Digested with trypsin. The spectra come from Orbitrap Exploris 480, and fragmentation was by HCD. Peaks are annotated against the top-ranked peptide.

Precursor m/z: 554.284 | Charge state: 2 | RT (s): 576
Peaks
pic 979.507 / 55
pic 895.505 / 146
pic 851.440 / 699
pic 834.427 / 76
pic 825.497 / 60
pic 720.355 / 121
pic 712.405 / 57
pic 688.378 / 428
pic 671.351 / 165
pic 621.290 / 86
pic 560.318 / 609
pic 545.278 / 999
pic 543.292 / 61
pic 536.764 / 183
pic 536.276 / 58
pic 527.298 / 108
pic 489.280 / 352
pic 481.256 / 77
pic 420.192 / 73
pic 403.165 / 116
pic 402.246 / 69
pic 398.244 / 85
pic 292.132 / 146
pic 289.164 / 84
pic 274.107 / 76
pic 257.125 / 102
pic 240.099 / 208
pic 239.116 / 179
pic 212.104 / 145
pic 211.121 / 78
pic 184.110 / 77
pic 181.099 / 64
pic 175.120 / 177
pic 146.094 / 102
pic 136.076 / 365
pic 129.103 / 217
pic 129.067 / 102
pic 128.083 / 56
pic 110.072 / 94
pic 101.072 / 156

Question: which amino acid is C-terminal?
Arginine, i.e. R.

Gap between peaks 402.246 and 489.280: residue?
The separation is 87.034, consistent with serine (S) at residue mass 87.032.

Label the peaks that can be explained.
a1 = 101.07; immonium Y = 136.08; y1 = 175.12; b2-H2O = 239.12; b2-NH3 = 240.10; b2 = 257.13; y2 = 289.16; internal-QY = 292.13; y3 = 402.25; b3-NH3 = 403.17; b3 = 420.19; y4 = 489.28; y5-NH3 = 543.29; prec-H2O++ = 545.28; y5 = 560.32; y6-NH3 = 671.35; y6 = 688.38; y7 = 851.44; y8 = 979.51

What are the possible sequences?
QQYQASLNR (0.99)

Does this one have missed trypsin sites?
Missed cleavages: none.